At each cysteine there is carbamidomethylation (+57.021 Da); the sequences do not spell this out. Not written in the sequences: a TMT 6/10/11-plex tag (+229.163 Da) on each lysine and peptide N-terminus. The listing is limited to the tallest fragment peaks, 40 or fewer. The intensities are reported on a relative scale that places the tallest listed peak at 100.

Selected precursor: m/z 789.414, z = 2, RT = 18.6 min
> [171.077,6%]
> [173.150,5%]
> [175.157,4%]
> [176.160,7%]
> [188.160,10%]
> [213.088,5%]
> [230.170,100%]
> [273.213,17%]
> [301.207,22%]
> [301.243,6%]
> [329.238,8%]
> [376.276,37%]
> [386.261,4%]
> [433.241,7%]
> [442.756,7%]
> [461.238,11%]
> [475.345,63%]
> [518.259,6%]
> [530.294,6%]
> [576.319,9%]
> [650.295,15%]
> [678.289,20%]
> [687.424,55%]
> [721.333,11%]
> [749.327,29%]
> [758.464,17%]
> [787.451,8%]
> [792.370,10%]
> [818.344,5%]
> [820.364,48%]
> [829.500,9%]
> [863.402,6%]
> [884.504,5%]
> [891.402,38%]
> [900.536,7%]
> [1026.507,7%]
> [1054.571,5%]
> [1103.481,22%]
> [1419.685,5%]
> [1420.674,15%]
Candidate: ACGCAAAPDVK
Chance of being right: 99%
Competing matches: none found
Mods: only the fixed ones | Explained intensity: 82% | Bonds covered: 9 of 10 | Species: Homo sapiens | Order not shown by the fragments: P8-D9
Interpreted peaks: y(1) 376.276, y(2) 475.345, y(4) 687.424, y(5) 758.464, y(6) 829.500, y(7) 900.536, b(1) 301.207, b(2) 461.238, b(3) 518.259, b(4) 678.289, b(5) 749.327, b(6) 820.364, b(7) 891.402, b(9) 1103.481, a(1) 273.213, a(2) 433.241, a(4) 650.295, a(5) 721.333, a(6) 792.370, a(7) 863.402, int PD 213.088, whole tag 230.170

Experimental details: This one is from Homo sapiens. Sample conditions: run type: fraction series; material: synovial tissue; mixed groups: rheumatoid arthritis pools and osteoarthritis pools; extract: high pH reversed-phase peptide fraction. Protease for the digest: trypsin. Mass spectrometer: Q Exactive. Fragmentation method: HCD.